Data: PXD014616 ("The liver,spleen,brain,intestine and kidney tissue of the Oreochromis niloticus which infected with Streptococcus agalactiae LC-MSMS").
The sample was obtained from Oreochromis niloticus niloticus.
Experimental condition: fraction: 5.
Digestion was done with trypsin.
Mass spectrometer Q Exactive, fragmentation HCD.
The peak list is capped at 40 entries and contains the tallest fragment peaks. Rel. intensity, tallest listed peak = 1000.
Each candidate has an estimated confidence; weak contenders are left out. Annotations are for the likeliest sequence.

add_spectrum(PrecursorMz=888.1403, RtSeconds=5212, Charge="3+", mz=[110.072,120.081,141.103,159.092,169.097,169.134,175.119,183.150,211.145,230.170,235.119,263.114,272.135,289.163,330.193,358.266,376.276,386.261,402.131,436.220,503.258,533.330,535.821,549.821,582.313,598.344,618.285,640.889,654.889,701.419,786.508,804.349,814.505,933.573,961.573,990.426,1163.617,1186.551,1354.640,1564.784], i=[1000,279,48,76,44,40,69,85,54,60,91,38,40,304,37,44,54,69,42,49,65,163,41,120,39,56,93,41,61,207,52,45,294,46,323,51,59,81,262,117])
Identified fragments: 110.072 is imm(H), 120.081 is imm(F), 141.103 is PA-CO internal, 159.092 is imm(W), 169.097 is PA internal, 175.119 is y1, 183.150 is PL-CO internal, 211.145 is PL internal, 230.170 is intact tag, 235.119 is HP internal, 272.135 is y2-NH3, 289.163 is y2, 358.266 is a2, 386.261 is b2, 503.258 is y4, 533.330 is b3, 549.821 is b8++, 598.344 is b9++, 618.285 is y5, 654.889 is b10++, 701.419 is b5, 786.508 is a6, 804.349 is y7, 814.505 is b6, 933.573 is a7, 961.573 is b7, 990.426 is y8, 1186.551 is y10, 1354.640 is y12, 1564.784 is y14
Interpretation: [TMT6plex]-GVFPALFHPLPAPVWADDVDNR
How sure: almost certain
Modified residues: a TMT 6/10/11-plex tag on the N-terminus
Molecular formula: C123[13C]4H185N30[15N]O32
Theoretical neutral mass: 2661.3906 Da
Mass error: +3.2 ppm
Cleavages seen: 15 of 21
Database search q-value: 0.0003
Precursor neutral mass: 2661.399 Da
Order not shown by the fragments: G1-V2, P4-A5, P11-A12, P13-V14, A16-D17, V19-D20